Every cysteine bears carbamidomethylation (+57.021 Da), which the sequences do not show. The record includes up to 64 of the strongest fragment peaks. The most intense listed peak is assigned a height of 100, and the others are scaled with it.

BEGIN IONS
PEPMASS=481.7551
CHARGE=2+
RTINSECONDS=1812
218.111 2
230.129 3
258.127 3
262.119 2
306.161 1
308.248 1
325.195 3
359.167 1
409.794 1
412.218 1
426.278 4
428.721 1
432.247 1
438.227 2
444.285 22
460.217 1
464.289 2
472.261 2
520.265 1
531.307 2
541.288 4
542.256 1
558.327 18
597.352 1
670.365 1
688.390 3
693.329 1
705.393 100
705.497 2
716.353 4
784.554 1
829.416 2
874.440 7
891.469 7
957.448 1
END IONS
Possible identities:
* AWFNPLSK	probable
Modified residues: none
Elemental formula: C47H67N11O11
Calculated monoisotopic mass: 961.5022 Da
Explained intensity: 82%
Cleavages seen: 4 of 7
Neutral mass: 961.496 Da
Peptide ends: one end was not made by the enzyme
Marked peaks: y4 (444.285), y5 (558.327), y6 (705.393), y7 (891.469), b2 (258.127), y4-H2O (426.278), y5-NH3 (541.288), y7-NH3 (874.440), a2 (230.129), internal FN (262.119), internal NPLS (412.218), internal FNPL (472.261)

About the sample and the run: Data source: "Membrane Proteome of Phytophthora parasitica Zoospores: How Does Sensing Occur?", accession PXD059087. Organism(s): Phytophthora nicotianae. Conditions of this sample: material: zoospore cell body membrane fraction; time: zoospore stage; medium: V8 liquid medium, then 2% water agar for 7 days, zoospores released in water; extract: membrane-enriched (Mem-PER), SDS-PAGE gel band in-gel tryptic digest. Cleavage enzyme: trypsin. Mass spectrometer used: timsTOF Pro.